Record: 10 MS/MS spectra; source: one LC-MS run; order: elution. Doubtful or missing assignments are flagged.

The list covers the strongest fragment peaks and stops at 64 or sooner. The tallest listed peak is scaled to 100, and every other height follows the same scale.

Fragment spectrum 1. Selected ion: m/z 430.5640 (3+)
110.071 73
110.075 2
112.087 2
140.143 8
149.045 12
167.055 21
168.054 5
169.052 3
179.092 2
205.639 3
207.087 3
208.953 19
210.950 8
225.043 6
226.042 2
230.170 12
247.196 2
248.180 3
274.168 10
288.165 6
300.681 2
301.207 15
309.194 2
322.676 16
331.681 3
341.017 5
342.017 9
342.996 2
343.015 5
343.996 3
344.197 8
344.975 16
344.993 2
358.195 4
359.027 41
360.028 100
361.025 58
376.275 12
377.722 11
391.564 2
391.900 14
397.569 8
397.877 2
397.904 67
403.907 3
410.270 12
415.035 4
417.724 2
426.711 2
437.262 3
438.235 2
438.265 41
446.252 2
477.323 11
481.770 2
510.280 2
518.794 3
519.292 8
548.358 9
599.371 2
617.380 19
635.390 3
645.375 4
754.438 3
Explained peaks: [(376.275, "y1+ +K(+229.16)"), (477.323, "y2+ +T"), (548.358, "y3+ +A"), (426.711, "y5++ +HS(+79.97)"), (301.207, "b1+ +(+229.16)-A"), (438.265, "b2+ +H"), (288.165, "b3++ +H"), (617.380, "y4-H3PO4+"), (309.194, "y4-H3PO4++"), (754.438, "y5-H3PO4+"), (377.722, "y5-H3PO4++"), (446.252, "y6-H3PO4++"), (322.676, "b4-H3PO4++"), (358.195, "b5-H3PO4++"), (410.270, "a2+"), (397.904, "precursor-H3PO4+++"), (110.071, "imm(H)"), (230.170, "whole tag")]
Sequence: (+229.16)-AHHS(+79.97)ATK(+229.16)
Chance of being right: 99%
Chemical formula: C47[13C]8H91N14[15N]2O17P | Calculated mass: 1288.6695 Da | Explained intensity: 42% | Stretches of unproven order: none

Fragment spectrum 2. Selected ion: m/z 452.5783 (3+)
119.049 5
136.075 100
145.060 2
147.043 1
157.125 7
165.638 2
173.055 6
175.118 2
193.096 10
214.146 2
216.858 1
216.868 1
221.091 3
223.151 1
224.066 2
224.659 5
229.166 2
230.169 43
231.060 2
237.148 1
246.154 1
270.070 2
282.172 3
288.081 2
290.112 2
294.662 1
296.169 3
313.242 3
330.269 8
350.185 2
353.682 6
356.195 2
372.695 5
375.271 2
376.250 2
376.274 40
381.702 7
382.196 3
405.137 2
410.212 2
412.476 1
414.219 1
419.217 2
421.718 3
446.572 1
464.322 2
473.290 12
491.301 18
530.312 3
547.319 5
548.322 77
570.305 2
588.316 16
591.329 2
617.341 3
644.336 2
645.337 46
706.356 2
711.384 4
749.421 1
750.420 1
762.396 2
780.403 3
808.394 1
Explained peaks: [(376.274, "y1+ +K(+229.16)"), (491.301, "y2+ +D"), (246.154, "y2++"), (548.322, "y3+ +G"), (711.384, "y4+ +Y"), (356.195, "y4++"), (473.290, "b2+ +K(+229.16)D"), (237.148, "b2++"), (588.316, "b3+ +D"), (294.662, "b3++"), (645.337, "b4+ +G"), (808.394, "b5+ +Y"), (530.312, "y3-H2O+"), (570.305, "b3-H2O+"), (330.269, "a1+"), (617.341, "a4+"), (780.403, "a5+"), (446.572, "precursor-H2O+++"), (145.060, "DG-CO internal"), (173.055, "DG internal"), (193.096, "GY-CO internal"), (221.091, "GY internal"), (231.060, "DD internal"), (288.081, "DDG internal"), (136.075, "imm(Y)"), (230.169, "whole tag")]
Sequence: K(+229.16)DDGYGDK(+229.16)
Chance of being right: 85%
Chemical formula: C53[13C]8H96N12[15N]2O20 | Calculated mass: 1354.7134 Da | Explained intensity: 80% | Species: Danio rerio | Stretches of unproven order: K1-D2

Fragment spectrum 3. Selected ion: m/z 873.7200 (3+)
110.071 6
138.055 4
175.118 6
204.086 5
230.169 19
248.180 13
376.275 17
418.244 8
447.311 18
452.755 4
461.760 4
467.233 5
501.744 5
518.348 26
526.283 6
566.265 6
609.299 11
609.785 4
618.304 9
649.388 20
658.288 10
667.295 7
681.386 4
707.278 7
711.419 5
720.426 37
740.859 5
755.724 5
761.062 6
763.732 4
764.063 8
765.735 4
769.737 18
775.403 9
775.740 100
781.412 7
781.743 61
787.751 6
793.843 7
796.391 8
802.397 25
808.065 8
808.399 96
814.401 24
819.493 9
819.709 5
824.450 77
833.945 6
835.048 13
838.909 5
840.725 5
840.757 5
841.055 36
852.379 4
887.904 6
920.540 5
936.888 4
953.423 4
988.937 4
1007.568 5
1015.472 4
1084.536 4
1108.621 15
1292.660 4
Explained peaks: [(376.275, "y1+ +K(+229.16)"), (447.311, "y2+ +A"), (518.348, "y3+ +A"), (649.388, "y4+ +M"), (720.426, "y5+ +A"), (819.493, "y6+ +V"), (920.540, "y7+ +T"), (1007.568, "y8+ +S"), (1108.621, "y9+ +T"), (467.233, "b5++"), (1292.660, "y11-H3PO4+"), (418.244, "b5-H3PO4++"), (501.744, "b6-H3PO4++"), (566.265, "b7-H3PO4++"), (707.278, "b9-H3PO4++"), (936.888, "b14-H3PO4++"), (841.055, "precursor-H3PO4+++"), (110.071, "imm(H)"), (230.169, "whole tag")]
Sequence: (+229.16)-S(+79.97)RRSHS(+79.97)ES(+79.97)DTSTVAMAAK(+229.16)
Chance of being right: 65%
Close rivals: (+229.16)-S(+79.97)RRSHS(+79.97)ESDT(+79.97)STVAMAAK(+229.16) (10%); (+229.16)-SRRS(+79.97)HS(+79.97)ES(+79.97)DTSTVAMAAK(+229.16) (10%)
The fragments leave the site open.
Species: Danio rerio

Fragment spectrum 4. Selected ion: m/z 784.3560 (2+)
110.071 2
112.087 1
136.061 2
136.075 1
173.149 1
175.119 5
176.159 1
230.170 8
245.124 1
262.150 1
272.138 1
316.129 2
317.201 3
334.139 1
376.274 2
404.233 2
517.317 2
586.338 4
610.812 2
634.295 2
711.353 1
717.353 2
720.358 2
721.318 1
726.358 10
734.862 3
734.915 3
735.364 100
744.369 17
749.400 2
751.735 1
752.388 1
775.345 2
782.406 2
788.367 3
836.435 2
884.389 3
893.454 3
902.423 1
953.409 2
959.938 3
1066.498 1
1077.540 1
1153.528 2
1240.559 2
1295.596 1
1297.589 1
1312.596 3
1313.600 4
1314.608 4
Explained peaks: [(175.119, "y1+ +R"), (262.150, "y2+ +S"), (634.295, "y6+"), (884.389, "y8+ +YS"), (317.201, "b1+ +(+229.16)-S"), (404.233, "b2+ +S"), (517.317, "b3+ +L"), (245.124, "y2-NH3+"), (953.409, "y9-H3PO4+"), (1066.498, "y10-H3PO4+"), (1153.528, "y11-H3PO4+"), (586.338, "b4-H3PO4+"), (749.400, "b5-H3PO4+"), (836.435, "b6-H3PO4+"), (893.454, "b7-H3PO4+"), (1077.540, "b9-H3PO4+"), (735.364, "precursor-H3PO4++"), (775.345, "precursor-H2O++"), (112.087, "imm(R-NH3)"), (136.075, "imm(Y)"), (230.170, "whole tag")]
Sequence: (+229.16)-SSLS(+79.97)YSGPSMSR
Chance of being right: 99%
Chemical formula: C59[13C]4H104N16[15N]O25PS | Calculated mass: 1566.6952 Da | Explained intensity: 65% | Species: Danio rerio | Stretches of unproven order: Y5-S6, G7-M10

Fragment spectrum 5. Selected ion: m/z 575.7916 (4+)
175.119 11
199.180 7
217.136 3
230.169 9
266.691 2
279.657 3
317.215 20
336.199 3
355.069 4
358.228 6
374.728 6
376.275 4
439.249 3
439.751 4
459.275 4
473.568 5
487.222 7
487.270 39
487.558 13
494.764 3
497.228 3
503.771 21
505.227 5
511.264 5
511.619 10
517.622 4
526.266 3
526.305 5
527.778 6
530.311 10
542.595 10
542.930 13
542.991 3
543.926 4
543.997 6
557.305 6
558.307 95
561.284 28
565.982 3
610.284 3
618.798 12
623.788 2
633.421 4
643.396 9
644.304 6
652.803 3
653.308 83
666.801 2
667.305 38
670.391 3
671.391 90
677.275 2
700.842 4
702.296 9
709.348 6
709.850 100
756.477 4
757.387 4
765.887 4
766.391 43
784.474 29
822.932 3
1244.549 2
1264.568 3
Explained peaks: [(175.119, "y1+ +R"), (266.691, "y2++ +K(+229.16)"), (633.421, "y3+ +T"), (317.215, "y3++"), (374.728, "y4++ +D"), (439.249, "y5++ +E"), (503.771, "y6++ +E"), (561.284, "y7++ +D"), (618.798, "y8++ +D"), (702.296, "y9++ +S(+79.97)"), (543.926, "y11+++ +LL"), (358.228, "b1+ +(+229.16)-Q"), (487.270, "b2+ +Q(+0.98)"), (558.307, "b3+ +A"), (671.391, "b4+ +L"), (784.474, "b5+ +L"), (494.764, "y6-H2O++"), (610.284, "y8-NH3++"), (653.308, "y9-H3PO4++"), (709.850, "y10-H3PO4++"), (766.391, "y11-H3PO4++"), (822.932, "y12-H3PO4++"), (459.275, "a2+"), (530.311, "a3+"), (643.396, "a4+"), (756.477, "a5+"), (230.169, "whole tag")]
Sequence: (+229.16)-QQ(+0.98)ALLLS(+79.97)DDEEDTK(+229.16)R
Chance of being right: 65%
Close rivals: (+229.16)-Q(+0.98)QALLLS(+79.97)DDEEDTK(+229.16)R (25%)
Species: Danio rerio

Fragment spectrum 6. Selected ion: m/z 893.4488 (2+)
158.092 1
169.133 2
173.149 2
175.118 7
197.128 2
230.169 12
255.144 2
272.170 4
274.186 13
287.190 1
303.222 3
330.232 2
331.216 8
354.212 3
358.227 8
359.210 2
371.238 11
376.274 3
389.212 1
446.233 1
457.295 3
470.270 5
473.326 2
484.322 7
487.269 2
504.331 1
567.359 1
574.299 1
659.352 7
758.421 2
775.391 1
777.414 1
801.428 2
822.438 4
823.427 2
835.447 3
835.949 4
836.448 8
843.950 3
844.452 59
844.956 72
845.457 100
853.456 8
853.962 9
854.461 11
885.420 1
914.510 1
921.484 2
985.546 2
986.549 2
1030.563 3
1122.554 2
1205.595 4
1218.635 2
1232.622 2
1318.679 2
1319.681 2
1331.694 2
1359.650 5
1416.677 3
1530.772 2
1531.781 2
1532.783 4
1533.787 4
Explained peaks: [(175.118, "y1+ +R"), (272.170, "y2+ +P"), (470.270, "y4+ +PT"), (359.210, "b1+ +(+229.16)-E"), (487.269, "b2+ +Q"), (574.299, "b3+ +S"), (801.428, "b5+ +LN"), (914.510, "b6+ +L"), (985.546, "b7+ +A"), (158.092, "y1-NH3+"), (255.144, "y2-NH3+"), (331.216, "a1+"), (843.950, "precursor-H3PO4++"), (230.169, "whole tag"), (844.452, "precursor-H3PO4++ isotope"), (844.956, "precursor-H3PO4++ 2nd isotope"), (845.457, "precursor-H3PO4++ 3rd isotope"), (986.549, "b7+ isotope")]
Sequence: (+229.16)-EQSLNLAYS(+79.97)PTPR via the M+1 peak
Chance of being right: 85%
Chemical formula: C72[13C]4H123N19[15N]O27P | Calculated mass: 1783.8709 Da | Explained intensity: 63% | Species: Danio rerio | Stretches of unproven order: L4-N5, Y8-S9, P10-T11

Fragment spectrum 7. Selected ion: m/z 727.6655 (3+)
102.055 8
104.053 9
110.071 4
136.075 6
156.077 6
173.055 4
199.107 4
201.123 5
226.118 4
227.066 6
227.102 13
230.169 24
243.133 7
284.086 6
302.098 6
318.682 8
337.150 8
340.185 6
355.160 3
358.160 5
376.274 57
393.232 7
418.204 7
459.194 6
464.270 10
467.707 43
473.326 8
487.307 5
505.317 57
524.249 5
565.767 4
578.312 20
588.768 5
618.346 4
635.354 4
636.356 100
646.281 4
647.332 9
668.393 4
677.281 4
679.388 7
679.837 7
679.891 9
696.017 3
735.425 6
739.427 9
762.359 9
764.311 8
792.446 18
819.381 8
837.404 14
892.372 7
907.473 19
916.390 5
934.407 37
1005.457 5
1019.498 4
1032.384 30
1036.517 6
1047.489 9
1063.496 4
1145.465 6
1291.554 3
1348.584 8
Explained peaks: [(376.274, "y1+ +K(+229.16)"), (505.317, "y2+ +E"), (636.356, "y3+ +M"), (318.682, "y3++"), (735.425, "y4+ +V"), (792.446, "y5+ +G"), (907.473, "y6+ +D"), (1036.517, "y7+ +E"), (393.232, "b1+ +(+229.16)-Y"), (464.270, "b2+ +A"), (578.312, "b3+ +N"), (1032.384, "b7+"), (1145.465, "b8+ +L"), (487.307, "y2-H2O+"), (618.346, "y3-H2O+"), (1019.498, "y7-NH3+"), (647.332, "b4-H3PO4+"), (762.359, "b5-H3PO4+"), (819.381, "b6-H3PO4+"), (934.407, "b7-H3PO4+"), (1047.489, "b8-H3PO4+"), (1291.554, "b10-H3PO4+"), (1348.584, "b11-H3PO4+"), (173.055, "N(+0.98)G internal"), (243.133, "LE internal"), (284.086, "EDG-H2O internal"), (302.098, "EDG internal"), (358.160, "DLE internal"), (102.055, "imm(E)"), (104.053, "imm(M)"), (136.075, "imm(Y)"), (230.169, "whole tag")]
Sequence: (+229.16)-YANS(+79.97)N(+0.98)GDLEDGVMEK(+229.16)
Chance of being right: 90%
Chemical formula: C83[13C]8H144N19[15N]2O36PS | Calculated mass: 2179.9750 Da | Explained intensity: 69% | Species: Danio rerio | Stretches of unproven order: S4-D7

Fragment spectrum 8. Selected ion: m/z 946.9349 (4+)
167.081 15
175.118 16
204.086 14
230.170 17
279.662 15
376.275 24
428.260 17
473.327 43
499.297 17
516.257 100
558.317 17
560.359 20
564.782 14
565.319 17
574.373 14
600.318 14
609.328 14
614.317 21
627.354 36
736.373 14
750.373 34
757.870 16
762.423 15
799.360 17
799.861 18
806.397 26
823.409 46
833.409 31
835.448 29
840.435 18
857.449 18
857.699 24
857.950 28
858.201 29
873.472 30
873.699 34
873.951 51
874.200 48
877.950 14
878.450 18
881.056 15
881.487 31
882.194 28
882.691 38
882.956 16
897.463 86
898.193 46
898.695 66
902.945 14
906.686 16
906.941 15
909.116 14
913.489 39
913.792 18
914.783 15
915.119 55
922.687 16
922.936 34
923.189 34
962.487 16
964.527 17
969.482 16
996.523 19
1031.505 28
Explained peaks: [(175.118, "y1+ +R"), (428.260, "y4+ +PVG"), (499.297, "y5+ +A"), (558.317, "b3+ +(+229.16)-RGD"), (279.662, "b3++"), (962.487, "b7+"), (799.360, "b14++"), (762.423, "y8-H3PO4+"), (913.489, "y18-H3PO4++"), (1031.505, "b8-H3PO4+"), (516.257, "b8-H3PO4++"), (564.782, "b9-H3PO4++"), (614.317, "b10-H3PO4++"), (750.373, "b14-H3PO4++"), (230.170, "whole tag"), (799.861, "b14++ isotope")]
Sequence: (+229.16)-RGDSYGPS(+79.97)PVSGGAPS(+79.97)PPLM(+15.99)IEGPGRPPS(+79.97)APVGR
Chance of being right: 75%
Close rivals: (+229.16)-RGDS(+79.97)YGPSPVSGGAPS(+79.97)PPLM(+15.99)IEGPGRPPS(+79.97)APVGR (10%)
The fragments leave the site open.
Species: Danio rerio

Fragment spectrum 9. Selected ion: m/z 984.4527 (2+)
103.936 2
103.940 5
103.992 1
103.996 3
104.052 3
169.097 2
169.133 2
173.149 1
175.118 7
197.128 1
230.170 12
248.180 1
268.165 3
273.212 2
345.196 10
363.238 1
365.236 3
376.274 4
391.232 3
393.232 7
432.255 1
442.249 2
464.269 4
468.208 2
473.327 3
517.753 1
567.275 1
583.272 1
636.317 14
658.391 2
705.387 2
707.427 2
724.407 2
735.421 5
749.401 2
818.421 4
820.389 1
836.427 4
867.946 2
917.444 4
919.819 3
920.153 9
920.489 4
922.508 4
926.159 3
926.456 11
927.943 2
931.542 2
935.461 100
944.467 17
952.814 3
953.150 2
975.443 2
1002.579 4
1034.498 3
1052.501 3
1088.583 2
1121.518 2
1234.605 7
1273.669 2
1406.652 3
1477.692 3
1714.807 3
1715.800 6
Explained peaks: [(175.118, "y1+ +R"), (432.255, "y4+ +ASV"), (705.387, "y7+ +SSV"), (836.427, "y8+ +M"), (1052.501, "y10+ +SE"), (393.232, "b1+ +(+229.16)-Y"), (464.269, "b2+ +A"), (636.317, "b4+ +GD"), (749.401, "b5+ +L"), (517.753, "y10-H2O++"), (1121.518, "y11-H3PO4+"), (1234.605, "y12-H3PO4+"), (1406.652, "y14-H3PO4+"), (1477.692, "y15-H3PO4+"), (818.421, "b6-H3PO4+"), (1034.498, "b8-H3PO4+"), (365.236, "a1+"), (935.461, "precursor-H3PO4++"), (975.443, "precursor-H2O++"), (104.052, "imm(M)"), (230.170, "whole tag")]
Sequence: (+229.16)-YAGDLS(+79.97)SEMSSVASVR
Chance of being right: 99%
Chemical formula: C76[13C]4H132N20[15N]O32PS | Calculated mass: 1966.8910 Da | Explained intensity: 57% | Stretches of unproven order: G3-D4, S7-E8, S10-V12, A13-V15

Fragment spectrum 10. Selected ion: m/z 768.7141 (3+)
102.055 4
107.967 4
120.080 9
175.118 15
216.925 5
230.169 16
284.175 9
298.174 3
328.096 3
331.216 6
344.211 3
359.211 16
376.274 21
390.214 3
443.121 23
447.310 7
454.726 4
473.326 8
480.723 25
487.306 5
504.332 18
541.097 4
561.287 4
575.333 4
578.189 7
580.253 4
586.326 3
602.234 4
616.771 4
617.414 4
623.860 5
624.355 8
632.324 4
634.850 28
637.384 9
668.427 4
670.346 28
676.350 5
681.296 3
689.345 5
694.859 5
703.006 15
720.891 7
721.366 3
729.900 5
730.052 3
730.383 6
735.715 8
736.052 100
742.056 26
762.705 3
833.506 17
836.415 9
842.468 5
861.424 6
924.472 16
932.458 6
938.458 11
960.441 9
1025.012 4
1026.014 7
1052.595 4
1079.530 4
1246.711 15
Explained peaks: [(376.274, "y1+ +K(+229.16)"), (447.310, "y2+ +A"), (504.332, "y3+ +G"), (617.414, "y4+ +L"), (836.415, "y14++"), (359.211, "b1+ +(+229.16)-E"), (487.306, "y3-NH3+"), (344.211, "y5-NH3++"), (331.216, "a1+"), (762.705, "precursor-NH3+++"), (102.055, "imm(E)"), (230.169, "whole tag")]
Sequence: (+229.16)-ETGDTGVM(+15.99)VGYEDSLGAK(+229.16) via the M+1 peak
Chance of being right: 65%

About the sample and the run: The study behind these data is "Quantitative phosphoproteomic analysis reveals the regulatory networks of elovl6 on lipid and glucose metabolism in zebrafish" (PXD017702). Derived from Danio rerio. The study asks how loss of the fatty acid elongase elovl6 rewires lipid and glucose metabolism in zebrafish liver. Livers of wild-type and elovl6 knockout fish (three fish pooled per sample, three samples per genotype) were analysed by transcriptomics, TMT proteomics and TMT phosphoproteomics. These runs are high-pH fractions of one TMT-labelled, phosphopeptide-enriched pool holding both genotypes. Conditions of this sample: material: liver; extract: IMAC phosphopeptide enrichment; tmt mix: wild type and elovl6 knockout livers. Digestion enzyme: trypsin. How were the spectra acquired? On Q Exactive Plus, using HCD.